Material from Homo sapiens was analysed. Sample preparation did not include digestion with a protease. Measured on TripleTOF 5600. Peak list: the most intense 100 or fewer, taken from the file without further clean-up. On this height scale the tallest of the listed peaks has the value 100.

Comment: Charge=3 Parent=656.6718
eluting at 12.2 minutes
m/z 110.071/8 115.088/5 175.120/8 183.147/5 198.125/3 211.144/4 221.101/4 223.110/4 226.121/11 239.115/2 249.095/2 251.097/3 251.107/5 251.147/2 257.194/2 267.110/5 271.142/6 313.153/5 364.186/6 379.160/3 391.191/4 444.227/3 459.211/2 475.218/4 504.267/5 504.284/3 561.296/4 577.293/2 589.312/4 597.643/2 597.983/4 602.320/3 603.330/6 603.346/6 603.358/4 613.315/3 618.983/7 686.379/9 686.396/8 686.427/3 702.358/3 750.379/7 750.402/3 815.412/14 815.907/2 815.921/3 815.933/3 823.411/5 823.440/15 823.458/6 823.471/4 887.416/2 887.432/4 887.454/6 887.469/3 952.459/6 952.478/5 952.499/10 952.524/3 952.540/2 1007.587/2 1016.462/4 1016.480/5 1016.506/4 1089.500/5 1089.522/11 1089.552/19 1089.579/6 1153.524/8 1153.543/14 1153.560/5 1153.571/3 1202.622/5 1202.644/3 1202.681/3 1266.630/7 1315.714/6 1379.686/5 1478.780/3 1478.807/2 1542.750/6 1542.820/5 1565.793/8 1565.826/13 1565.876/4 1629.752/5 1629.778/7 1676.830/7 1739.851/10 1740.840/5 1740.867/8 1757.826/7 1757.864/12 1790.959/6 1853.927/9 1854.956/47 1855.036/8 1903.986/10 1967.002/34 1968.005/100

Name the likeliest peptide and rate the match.
LPQSYLIHEHM(+15.99)VITDR, 0.99

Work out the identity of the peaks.
175.120 y1; 391.191 y3; 504.284 y4; 603.346 y5; 750.379 y6; 887.432 y7; 444.227 y7++; 1016.480 y8; 1153.543 y9; 1266.630 y10; 1379.686 y11; 1542.750 y12; 1629.778 y13; 815.412 y13++; 1757.864 y14; 211.144 b2; 952.524 b8; 686.379 y6-CH4SO; 823.440 y7-CH4SO; 952.478 y8-CH4SO; 1202.622 y10-CH4SO; 1315.714 y11-CH4SO; 1478.780 y12-CH4SO; 1739.851 y14-H2O; 183.147 a2; 1968.005 precursor; 110.071 immonium H; 815.907 y13++ M+1; 815.921 y13++ M+1; 1740.840 y14-H2O M+1; 1740.867 y14-H2O M+1

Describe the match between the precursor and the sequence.
Theoretical m/z 656.6718; mass error 0.0 ppm.

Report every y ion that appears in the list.
y1, y3, y4, y5, y6, y7, y8, y9, y10, y11, y12, y13 and y14.